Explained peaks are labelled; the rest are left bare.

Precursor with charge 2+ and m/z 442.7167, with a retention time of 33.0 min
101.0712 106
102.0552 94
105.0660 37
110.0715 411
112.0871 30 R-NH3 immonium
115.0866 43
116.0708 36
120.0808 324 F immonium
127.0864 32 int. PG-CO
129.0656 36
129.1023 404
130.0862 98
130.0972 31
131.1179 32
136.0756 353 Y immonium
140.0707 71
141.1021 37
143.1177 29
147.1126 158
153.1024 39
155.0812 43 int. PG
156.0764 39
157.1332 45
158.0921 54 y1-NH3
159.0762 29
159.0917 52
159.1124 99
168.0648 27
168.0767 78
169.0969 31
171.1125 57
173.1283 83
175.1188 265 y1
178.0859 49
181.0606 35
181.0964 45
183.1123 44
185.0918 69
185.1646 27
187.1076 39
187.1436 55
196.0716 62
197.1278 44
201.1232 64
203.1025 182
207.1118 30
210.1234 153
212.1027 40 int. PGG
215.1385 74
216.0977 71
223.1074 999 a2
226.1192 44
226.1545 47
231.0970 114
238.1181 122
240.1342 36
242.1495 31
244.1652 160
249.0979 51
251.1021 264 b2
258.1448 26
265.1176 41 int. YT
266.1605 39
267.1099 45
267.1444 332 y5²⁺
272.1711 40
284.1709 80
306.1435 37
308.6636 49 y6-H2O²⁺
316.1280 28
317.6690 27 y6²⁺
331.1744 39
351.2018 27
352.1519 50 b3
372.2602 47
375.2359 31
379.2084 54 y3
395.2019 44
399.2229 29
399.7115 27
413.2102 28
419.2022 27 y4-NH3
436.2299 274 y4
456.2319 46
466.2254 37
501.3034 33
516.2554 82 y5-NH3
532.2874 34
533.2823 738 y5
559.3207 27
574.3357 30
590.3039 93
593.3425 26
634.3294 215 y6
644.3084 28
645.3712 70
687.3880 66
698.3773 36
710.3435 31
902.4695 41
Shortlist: {"SYTPGGFR": 0.98}
Mods: none; Molecular formula: C40H57N11O12; Theoretical neutral mass: 883.4188 Da; Matched intensity: 46%; Bond coverage: 5 of 7; Protein: Protein 4.1 homolog (cora, Q9V8R9); Protein's organism: Drosophila melanogaster; Order not fixed by the main ion series: S1-Y2, G6-F7

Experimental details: The sample comes from Drosophila melanogaster. Digested with trypsin. The mass spectrometer used was Q Exactive, with HCD as the fragmentation method.